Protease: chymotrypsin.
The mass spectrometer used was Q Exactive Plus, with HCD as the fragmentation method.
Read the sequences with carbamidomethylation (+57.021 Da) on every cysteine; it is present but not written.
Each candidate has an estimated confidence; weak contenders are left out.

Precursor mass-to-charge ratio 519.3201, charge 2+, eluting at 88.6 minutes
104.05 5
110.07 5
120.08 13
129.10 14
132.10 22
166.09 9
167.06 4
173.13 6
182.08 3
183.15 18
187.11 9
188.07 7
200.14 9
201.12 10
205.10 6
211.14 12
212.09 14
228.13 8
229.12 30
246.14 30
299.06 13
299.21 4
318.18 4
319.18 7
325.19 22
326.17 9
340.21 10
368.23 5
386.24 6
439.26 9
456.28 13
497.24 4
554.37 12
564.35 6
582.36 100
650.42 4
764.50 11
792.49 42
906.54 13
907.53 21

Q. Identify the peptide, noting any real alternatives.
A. KGISPVPINL - 99%

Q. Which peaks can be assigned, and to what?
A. 132.10: y1 | 173.13: internal IS-CO | 183.15: internal PI-CO | 201.12: internal IS | 211.14: internal PI | 228.13: y2-H2O | 229.12: y2-NH3 | 246.14: y2 | 299.21: b3 | 325.19: internal PIN | 340.21: b7++ | 368.23: b4-H2O | 386.24: b4 | 439.26: y4-NH3 | 456.28: y4 | 554.37: a6 | 564.35: b6-H2O | 582.36: b6 | 764.50: a8 | 792.49: b8 | 906.54: b9

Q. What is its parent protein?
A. Dynamin-2 (DNM2, P50570), residues 113 to 122 (other genes whose proteins hold it: 1).

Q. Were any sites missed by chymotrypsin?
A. There are none.

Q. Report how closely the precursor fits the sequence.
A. From the calculated m/z, 519.3213, an error of -2.3 ppm follows.

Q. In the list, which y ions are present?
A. y1, y2 and y4.